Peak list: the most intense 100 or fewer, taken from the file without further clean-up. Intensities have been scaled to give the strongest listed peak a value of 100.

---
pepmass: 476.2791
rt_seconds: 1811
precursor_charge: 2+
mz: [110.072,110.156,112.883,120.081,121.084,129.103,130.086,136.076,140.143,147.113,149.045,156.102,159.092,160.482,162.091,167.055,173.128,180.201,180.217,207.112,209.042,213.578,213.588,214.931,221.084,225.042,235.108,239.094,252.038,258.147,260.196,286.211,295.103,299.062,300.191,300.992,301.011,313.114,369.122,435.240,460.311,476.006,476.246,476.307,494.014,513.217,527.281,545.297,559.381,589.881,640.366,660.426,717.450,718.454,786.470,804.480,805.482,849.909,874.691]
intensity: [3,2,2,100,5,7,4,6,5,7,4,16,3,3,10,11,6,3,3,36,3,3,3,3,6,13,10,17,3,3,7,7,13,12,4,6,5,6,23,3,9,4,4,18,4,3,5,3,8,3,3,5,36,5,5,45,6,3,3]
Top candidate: FSGTVK[+72.0211]LK
Reliability: 90%
Chemical formula: C44H74N10O13
Precursor error: -0.0 ppm
Matched intensity: 54%
Neutral mass: 950.544 Da
Matched peaks: 147.113 -> y1, 260.196 -> y2, 460.311 -> y3, 559.381 -> y4, 660.426 -> y5, 717.450 -> y6, 804.480 -> y7, 235.108 -> b2, 129.103 -> y1-H2O, 130.086 -> y1-NH3, 786.470 -> y7-H2O, 207.112 -> a2, 258.147 -> GTV internal, 300.191 -> VK[+72.0211] internal, 120.081 -> imm(F), 121.084 -> imm(F) isotope, 718.454 -> y6 isotope, 805.482 -> y7 isotope

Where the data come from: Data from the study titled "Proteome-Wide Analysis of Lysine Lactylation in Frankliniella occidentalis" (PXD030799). Derived from Frankliniella sp. BIOUG14947-G11. Experimental condition: material: whole insect; extract: anti-lactyllysine immunoaffinity enrichment. Proteins were subjected to digestion with trypsin. The peptide ions were fragmented by HCD; the mass spectrometer was Q Exactive HF.